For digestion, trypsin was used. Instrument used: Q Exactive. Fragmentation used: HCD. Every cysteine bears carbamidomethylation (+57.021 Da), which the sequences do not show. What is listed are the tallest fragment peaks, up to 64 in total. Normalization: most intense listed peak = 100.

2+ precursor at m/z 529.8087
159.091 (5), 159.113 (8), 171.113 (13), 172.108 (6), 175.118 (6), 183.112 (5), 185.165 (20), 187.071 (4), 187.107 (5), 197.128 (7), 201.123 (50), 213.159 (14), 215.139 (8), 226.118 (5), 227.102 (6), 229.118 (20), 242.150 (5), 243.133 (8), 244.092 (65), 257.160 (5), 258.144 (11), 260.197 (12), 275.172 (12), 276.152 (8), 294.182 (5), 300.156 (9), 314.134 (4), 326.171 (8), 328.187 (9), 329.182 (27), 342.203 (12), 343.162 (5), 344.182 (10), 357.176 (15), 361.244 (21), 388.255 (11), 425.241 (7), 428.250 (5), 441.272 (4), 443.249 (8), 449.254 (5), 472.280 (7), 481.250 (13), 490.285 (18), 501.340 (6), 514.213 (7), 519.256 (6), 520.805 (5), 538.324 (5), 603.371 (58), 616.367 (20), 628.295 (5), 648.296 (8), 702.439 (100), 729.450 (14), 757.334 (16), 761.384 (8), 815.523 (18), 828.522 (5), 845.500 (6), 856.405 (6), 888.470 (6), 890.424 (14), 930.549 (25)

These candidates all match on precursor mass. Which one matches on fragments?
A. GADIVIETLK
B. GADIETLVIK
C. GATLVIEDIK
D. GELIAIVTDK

GADIVIETLK, listed as A.

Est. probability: 0.99
Assigned peaks:
- 185.17: int. IV-CO
- 187.07: int. AD
- 197.13: int. TL-H2O
- 201.12: int. DI-CO
- 213.16: int. IV
- 215.14: int. TL
- 229.12: int. DI
- 243.13: int. IE
- 244.09: b3
- 260.20: y2
- 300.16: int. ADI
- 326.17: int. IET-H2O
- 328.19: int. DIV
- 329.18: a4
- 342.20: int. VIE
- 344.18: int. IET
- 357.18: b4
- 361.24: y3
- 441.27: int. DIVI
- 443.25: int. VIET
- 472.28: y4-H2O
- 490.29: y4
- 520.81: prec-H2O++
- 603.37: y5
- 702.44: y6
- 815.52: y7
- 930.55: y8
Looks chimeric with: DKPESAEVIDIIQK [z=3] - y2 275.17, y3 388.26, y4 501.34, y5 616.37, b6 628.30, y6 729.45, b7 757.33, y7 828.52, b8 856.41